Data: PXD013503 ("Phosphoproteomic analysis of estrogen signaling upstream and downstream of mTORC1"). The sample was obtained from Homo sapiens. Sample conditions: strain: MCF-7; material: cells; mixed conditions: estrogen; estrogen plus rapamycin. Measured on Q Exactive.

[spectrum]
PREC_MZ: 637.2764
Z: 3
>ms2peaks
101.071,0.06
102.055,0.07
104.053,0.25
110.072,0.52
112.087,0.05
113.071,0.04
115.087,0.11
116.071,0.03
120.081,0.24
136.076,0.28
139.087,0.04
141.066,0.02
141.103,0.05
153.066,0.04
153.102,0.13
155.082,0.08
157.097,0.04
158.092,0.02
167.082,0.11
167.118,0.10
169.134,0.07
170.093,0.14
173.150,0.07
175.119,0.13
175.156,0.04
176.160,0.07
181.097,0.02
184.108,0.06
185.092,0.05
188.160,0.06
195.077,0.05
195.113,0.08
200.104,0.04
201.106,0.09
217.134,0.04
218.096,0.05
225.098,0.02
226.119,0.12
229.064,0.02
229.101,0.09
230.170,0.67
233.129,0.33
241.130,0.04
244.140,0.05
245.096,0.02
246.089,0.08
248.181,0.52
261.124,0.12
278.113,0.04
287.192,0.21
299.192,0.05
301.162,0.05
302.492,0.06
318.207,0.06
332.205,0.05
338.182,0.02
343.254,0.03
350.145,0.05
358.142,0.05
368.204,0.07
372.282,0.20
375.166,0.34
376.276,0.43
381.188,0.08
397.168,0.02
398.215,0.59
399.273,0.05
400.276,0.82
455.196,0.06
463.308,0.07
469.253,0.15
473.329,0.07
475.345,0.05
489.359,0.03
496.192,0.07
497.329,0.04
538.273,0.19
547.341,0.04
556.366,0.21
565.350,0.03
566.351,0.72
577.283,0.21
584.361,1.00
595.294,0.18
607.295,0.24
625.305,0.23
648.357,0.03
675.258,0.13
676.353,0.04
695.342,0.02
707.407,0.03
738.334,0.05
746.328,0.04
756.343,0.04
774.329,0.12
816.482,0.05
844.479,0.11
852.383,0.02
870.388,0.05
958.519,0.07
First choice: [TMT6plex]-GLPSPYNMS[Phospho]SAPGS[Phospho]R
P(correct): 50%
Alternatives: [TMT6plex]-GLPSPYNMSS[Phospho]APGS[Phospho]R 45%
The doubt is over which residue is modified.
Protein match: Desmoplakin (DSP, P15924)
Position in protein: 2812-2826
Organism: Homo sapiens
Fragment annotation (first sequence): y1 at 175.12, y4 at 496.19, b1 at 287.19, b2 at 400.28, b3 at 497.33, b4 at 584.36, b6 at 844.48, b7 at 958.52, y1-NH3 at 158.09, y2-H3PO4 at 244.14, y3-H3PO4 at 301.16, y4-H3PO4 at 398.22, y5-H3PO4 at 469.25, b4-H2O at 566.35, a2 at 372.28, a4 at 556.37, a6 at 816.48, int APG at 226.12, int PYN at 375.17, Imm-M at 104.05, Imm-R-NH3 at 112.09, Imm-Y at 136.08, whole tag at 230.17